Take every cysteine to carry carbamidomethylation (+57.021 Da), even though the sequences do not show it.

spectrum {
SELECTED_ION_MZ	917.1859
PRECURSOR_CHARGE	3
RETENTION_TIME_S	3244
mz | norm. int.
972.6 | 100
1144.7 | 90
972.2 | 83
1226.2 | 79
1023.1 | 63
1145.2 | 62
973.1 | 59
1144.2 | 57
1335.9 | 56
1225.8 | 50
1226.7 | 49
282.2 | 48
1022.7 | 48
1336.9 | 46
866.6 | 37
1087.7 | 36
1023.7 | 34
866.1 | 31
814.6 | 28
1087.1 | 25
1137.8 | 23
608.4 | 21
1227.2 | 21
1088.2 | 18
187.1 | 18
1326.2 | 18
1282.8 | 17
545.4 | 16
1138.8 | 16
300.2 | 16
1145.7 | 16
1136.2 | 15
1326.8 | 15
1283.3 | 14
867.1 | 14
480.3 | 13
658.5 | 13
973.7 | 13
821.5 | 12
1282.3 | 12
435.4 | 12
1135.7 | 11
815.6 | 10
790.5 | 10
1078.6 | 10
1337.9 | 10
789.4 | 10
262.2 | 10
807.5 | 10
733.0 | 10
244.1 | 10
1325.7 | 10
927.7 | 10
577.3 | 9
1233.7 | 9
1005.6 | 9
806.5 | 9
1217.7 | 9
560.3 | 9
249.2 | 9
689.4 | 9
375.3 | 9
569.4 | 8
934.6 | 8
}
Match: VSLYNETPDGPIKPTPLIGVLGLIDK [high, 99%]
PTMs: none; Precursor error: +1.6 ppm; Intensity explained: 44%; Bond coverage: 16 of 25; Protein: Phosphoribosylformylglycinamidine synthase subunit PurL (purL, A9A5G5); Position in protein: 513-538; Precursor neutral mass: 2748.536 Da
Matched peaks: 262.2 -> y_2; 375.3 -> y_3; 545.4 -> y_5; 658.5 -> y_6; 814.6 -> y_8; 927.7 -> y_9; 1137.8 -> y_11; 569.4 -> y_11^2; 1335.9 -> y_13; 866.1 -> y_17^2; 972.2 -> y_19^2; 1022.7 -> y_20^2; 1087.1 -> y_21^2; 1144.2 -> y_22^2; 1225.8 -> y_23^2; 1282.3 -> y_24^2; 1325.7 -> y_25^2; 187.1 -> b_2; 300.2 -> b_3; 577.3 -> b_5; 807.5 -> b_7; 244.1 -> y_2-H2O; 282.2 -> b_3-H2O; 560.3 -> b_5-NH3; 689.4 -> b_6-NH3; 790.5 -> b_7-NH3; 789.4 -> b_7-H2O or y_15^2; 815.6 -> y_8 M+1; 1138.8 -> y_11 M+1; 1336.9 -> y_13 M+1

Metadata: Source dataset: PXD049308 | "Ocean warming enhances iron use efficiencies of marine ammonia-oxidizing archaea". Material from Nitrosopumilus maritimus SCM1 was analysed. enzyme=trypsin. The mass spectrometer used for acquisition was Orbitrap Fusion. Fragment m/z values are accurate only to about 0.5.